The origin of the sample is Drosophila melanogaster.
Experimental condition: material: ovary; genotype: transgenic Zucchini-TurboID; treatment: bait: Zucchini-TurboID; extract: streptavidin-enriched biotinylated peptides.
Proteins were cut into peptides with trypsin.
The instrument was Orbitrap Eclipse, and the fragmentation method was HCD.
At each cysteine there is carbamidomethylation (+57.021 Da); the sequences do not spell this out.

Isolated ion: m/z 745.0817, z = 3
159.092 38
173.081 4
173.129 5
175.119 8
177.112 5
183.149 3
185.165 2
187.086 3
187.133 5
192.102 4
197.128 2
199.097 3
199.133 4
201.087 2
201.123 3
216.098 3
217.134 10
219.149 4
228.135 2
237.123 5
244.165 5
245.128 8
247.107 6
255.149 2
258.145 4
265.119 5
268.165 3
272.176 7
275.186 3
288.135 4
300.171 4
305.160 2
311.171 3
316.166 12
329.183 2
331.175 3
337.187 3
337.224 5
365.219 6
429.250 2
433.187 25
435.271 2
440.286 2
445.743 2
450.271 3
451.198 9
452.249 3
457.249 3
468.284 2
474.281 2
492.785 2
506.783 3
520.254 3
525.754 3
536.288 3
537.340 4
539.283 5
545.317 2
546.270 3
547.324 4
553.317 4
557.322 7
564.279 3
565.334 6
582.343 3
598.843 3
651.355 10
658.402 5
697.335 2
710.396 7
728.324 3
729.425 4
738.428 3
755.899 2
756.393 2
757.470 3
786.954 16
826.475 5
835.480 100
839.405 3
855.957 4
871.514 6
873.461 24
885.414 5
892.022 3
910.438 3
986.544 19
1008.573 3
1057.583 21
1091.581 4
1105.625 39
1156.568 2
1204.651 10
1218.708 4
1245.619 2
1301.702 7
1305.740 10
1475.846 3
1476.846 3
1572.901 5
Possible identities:
  YTWLPPGISLPHNVLALWR (prob. 99%)
Modifications: none; Monoisotopic mass: 2232.2208 Da; Error: +1.1 ppm; Intensity explained: 56%; Bonds covered: 15 of 18; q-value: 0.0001; Measured neutral mass: 2232.223 Da; Order not fixed by the main ion series: Y1-T2, G7-I8, L17-W18
Assigned peaks: 159.092 -> imm W, 173.129 -> int IS-CO, 175.119 -> y1, 201.123 -> int IS, 237.123 -> a2, 247.107 -> b2-H2O, 258.145 -> int GIS, 265.119 -> b2, 268.165 -> int PGI, 272.176 -> int WL-CO, 288.135 -> int TW, 300.171 -> int WL, 365.219 -> int LPPG, 433.187 -> b3-H2O, 451.198 -> b3, 452.249 -> int PPGIS, 468.284 -> int PGISL, 474.281 -> y3, 536.288 -> a4, 545.317 -> y4, 546.270 -> b4-H2O, 553.317 -> y9++, 564.279 -> b4, 565.334 -> int PPGISL, 658.402 -> y5, 729.425 -> y13-H2O++, 738.428 -> y13++, 757.470 -> y6, 786.954 -> y14++, 826.475 -> y15-H2O++, 835.480 -> y15++, 871.514 -> y7, 892.022 -> y16++, 1008.573 -> y8, 1105.625 -> y9, 1218.708 -> y10, 1305.740 -> y11, 1475.846 -> y13, 1476.846 -> y13 13C, 1572.901 -> y14